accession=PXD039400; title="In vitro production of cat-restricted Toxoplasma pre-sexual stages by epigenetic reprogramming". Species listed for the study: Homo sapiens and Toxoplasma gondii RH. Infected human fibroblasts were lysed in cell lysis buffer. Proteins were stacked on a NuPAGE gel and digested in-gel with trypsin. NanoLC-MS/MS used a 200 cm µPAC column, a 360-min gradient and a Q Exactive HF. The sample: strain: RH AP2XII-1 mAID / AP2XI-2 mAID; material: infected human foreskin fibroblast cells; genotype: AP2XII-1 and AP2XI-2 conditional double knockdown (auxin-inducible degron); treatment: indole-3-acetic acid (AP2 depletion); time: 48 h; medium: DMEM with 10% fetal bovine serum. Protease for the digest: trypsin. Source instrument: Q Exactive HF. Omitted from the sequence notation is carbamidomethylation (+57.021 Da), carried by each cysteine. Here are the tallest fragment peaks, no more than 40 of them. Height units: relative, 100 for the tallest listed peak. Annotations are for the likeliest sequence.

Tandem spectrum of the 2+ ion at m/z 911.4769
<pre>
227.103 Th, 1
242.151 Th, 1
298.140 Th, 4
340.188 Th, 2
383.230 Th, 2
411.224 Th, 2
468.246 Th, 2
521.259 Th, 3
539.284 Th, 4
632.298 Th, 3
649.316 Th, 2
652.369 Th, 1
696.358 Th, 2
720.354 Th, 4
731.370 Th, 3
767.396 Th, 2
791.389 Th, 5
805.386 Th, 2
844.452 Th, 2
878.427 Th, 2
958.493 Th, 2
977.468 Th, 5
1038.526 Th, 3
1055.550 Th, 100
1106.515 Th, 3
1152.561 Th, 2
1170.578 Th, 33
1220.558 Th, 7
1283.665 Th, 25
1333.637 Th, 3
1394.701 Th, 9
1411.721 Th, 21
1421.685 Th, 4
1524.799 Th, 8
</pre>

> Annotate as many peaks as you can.
632.298 y5 | 731.370 y6 | 844.452 y7 | 958.493 y8 | 1055.550 y9 | 1170.578 y10 | 1283.665 y11 | 1411.721 y12 | 1524.799 y13 | 298.140 b3 | 411.224 b4 | 539.284 b5 | 652.369 b6 | 767.396 b7 | 1038.526 y9-NH3 | 1152.561 y10-H2O | 1394.701 y12-NH3 | 383.230 a4 | 227.103 internal-PE | 242.151 internal-IQ | 340.188 internal-PEI | 468.246 internal-PEIQ | 696.358 internal-PEIQID

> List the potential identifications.
APEIQIDPNLVQEAER
Chance of being right: 99%
Probably co-isolated: SALQSINEWAAQTTDGK (2+), giving 521.259 y5 | 649.316 y6 | 720.354 y7 | 791.389 y8 | 977.468 y9 | 1106.515 y10 | 1220.558 y11 | 1333.637 y12